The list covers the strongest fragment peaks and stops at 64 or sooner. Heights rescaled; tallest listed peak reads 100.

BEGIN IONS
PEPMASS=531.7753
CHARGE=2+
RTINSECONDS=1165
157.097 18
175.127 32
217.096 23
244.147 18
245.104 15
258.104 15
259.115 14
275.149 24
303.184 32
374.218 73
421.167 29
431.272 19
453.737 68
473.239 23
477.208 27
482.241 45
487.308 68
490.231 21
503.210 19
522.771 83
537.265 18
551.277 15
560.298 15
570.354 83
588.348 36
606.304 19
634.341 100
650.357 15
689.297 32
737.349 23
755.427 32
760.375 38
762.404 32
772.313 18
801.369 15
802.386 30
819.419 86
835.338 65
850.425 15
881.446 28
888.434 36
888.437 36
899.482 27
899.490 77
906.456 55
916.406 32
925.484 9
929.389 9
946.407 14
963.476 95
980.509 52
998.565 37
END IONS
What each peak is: {"y2": 303.184, "y3": 374.218, "y4": 487.308, "y5": 634.341, "y6": 762.404, "y7": 819.419, "y8": 906.456, "y8 2+": 453.737, "y9": 963.476, "y9 2+": 482.241, "b2": 157.097, "b8": 760.375, "b9": 888.434, "y7-CH4SO": 755.427, "y7-NH3": 802.386, "y8-H2O": 888.437, "y9-CH4SO": 899.482, "y9-H2O 2+": 473.239, "p-H2O 2+": 522.771}
Plausible peptides:
#1 VGSGQM[+15.9949]LAQR 0.99
Modifications: oxidation on M6 | Molecular formula: C42H75N15O15S | Cleavages seen: 9 of 9 | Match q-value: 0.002 | Order taken from the database: none

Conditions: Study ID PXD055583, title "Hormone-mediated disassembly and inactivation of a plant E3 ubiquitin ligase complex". Species sampled: Arabidopsis thaliana. Digested with trypsin. Data were collected on TripleTOF 5600.